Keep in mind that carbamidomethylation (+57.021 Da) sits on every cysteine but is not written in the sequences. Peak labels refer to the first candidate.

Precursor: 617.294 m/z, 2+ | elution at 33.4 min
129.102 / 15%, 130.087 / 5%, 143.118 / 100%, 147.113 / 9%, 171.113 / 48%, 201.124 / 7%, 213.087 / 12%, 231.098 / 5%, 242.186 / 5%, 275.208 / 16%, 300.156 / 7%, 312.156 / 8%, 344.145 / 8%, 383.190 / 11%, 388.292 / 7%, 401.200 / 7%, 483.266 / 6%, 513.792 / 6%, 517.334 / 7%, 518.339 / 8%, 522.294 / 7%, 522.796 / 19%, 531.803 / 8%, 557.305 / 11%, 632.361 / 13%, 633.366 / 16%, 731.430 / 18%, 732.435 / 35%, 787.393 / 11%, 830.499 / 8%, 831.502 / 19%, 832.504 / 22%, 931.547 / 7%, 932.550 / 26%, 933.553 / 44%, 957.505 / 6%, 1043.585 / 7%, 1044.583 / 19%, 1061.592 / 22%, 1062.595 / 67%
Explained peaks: b2-CH4SO 213.087; b4-CH4SO 383.190; y5 557.305; y7 787.393; y9 957.505
Peptide: EM(+15.99)GITEPGIDR - good
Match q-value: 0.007; Protein's organism: Moorella thermoacetica; Measured neutral mass: 1232.573 Da
Likely co-fragmented peptide: AVETVVDEIKK [z=2] - y1 147.113; b2 171.113; y2 275.208; b3 300.156; y3 388.292; b4 401.200; y4 517.334; y5 632.361; y6 731.430; y7 830.499; y8 931.547

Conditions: The biological source of the sample is Moorella thermoacetica ATCC 39073. Sample conditions: strain: ATCC 39073. Digestion protease: trypsin. Instrument: Orbitrap Fusion Lumos, HCD.